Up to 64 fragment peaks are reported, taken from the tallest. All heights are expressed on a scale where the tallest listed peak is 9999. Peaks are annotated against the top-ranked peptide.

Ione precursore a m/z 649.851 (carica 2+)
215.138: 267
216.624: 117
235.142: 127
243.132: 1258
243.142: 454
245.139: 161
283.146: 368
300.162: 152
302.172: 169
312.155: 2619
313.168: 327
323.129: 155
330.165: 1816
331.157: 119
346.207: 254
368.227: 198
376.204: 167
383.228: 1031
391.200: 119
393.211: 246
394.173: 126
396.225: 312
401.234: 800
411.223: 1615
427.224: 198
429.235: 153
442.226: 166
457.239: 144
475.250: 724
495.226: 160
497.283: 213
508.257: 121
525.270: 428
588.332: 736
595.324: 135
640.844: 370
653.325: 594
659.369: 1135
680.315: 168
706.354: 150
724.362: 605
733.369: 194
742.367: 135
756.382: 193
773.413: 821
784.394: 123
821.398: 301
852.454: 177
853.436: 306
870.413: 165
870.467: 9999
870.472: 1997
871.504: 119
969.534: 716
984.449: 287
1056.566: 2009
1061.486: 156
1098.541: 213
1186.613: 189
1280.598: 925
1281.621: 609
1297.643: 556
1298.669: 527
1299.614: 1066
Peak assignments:
m/z 346.21: y3
m/z 475.25: y4
m/z 588.33: y5
m/z 659.37: y6
m/z 773.41: y7
m/z 870.47: y8
m/z 969.53: y9
m/z 1056.57: y10
m/z 243.13: b2
m/z 330.17: b3
m/z 429.24: b4
m/z 457.24: y4-H2O
m/z 756.38: y7-NH3
m/z 852.45: y8-H2O
m/z 853.44: y8-NH3
m/z 427.22: y8-NH3++
m/z 312.16: b3-H2O
m/z 411.22: b4-H2O
m/z 215.14: a2
m/z 302.17: a3
m/z 640.84: precursor-H2O++
m/z 396.23: internal PNAL
m/z 442.23: internal ALEQ
m/z 653.33: internal PNALEQ
Matches:
- LESVPNALEQAK | 0.99
Calculated mass: 1297.6878 Da; Bond coverage: 8 of 11; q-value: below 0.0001; Taxon: Caulobacter vibrioides

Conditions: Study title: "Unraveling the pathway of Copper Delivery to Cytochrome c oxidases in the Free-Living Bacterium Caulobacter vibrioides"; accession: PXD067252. The sample under study is from Caulobacter vibrioides NA1000. Sample conditions: strain: NA1000; material: whole cells. Protein digestion was performed with trypsin. Instrument: timsTOF Pro.